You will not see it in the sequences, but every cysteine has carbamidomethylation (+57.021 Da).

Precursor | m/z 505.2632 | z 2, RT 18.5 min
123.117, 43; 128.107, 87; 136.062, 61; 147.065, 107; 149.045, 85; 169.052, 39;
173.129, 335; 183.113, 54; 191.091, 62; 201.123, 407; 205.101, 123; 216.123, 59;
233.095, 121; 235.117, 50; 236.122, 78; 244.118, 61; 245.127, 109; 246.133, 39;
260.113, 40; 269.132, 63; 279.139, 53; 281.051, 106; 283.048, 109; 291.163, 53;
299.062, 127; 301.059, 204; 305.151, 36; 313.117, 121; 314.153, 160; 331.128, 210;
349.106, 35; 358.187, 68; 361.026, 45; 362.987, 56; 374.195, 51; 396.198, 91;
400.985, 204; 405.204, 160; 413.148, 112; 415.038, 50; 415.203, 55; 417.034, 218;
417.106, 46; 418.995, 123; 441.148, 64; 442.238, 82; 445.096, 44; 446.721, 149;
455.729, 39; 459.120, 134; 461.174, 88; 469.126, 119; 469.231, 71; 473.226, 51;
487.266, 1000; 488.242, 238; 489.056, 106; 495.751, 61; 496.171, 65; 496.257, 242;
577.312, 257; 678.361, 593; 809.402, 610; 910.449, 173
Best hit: VTMTASRML
Probability: 99%
Modified residues: none | Molecular formula: C41H76N12O13S2 | Theoretical neutral mass: 1008.5096 Da | Explained intensity: 43% | Backbone bonds with an ion: 5 of 8 | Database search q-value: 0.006 | Protein match: Peflin (PEF1, Q9UBV8) | Protein positions: 276-284 | Organism: Homo sapiens | Residues the ladder does not order: A5-R7, M8-L9
Fragment annotation: 577.312 y5, 678.361 y6, 809.402 y7, 405.204 y7(2+), 910.449 y8, 455.729 y8(2+), 201.123 b2, 374.195 b7(2+), 245.127 y4-NH3(2+), 396.198 y7-H2O(2+), 446.721 y8-H2O(2+), 183.113 b2-H2O, 314.153 b3-H2O, 415.203 b4-H2O, 173.129 a2, 496.257 precursor-H2O(2+), 205.101 internal-TM-CO, 233.095 internal-TM

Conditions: The sample was sourced from Homo sapiens. Experimental condition: strain: A375; material: melanoma cells; extract: MHC class I immunopeptides (mild acid elution); method: Orbitrap Astral, data dependent acquisition. These peptides were analyzed without prior protease digestion. Fragmented by HCD.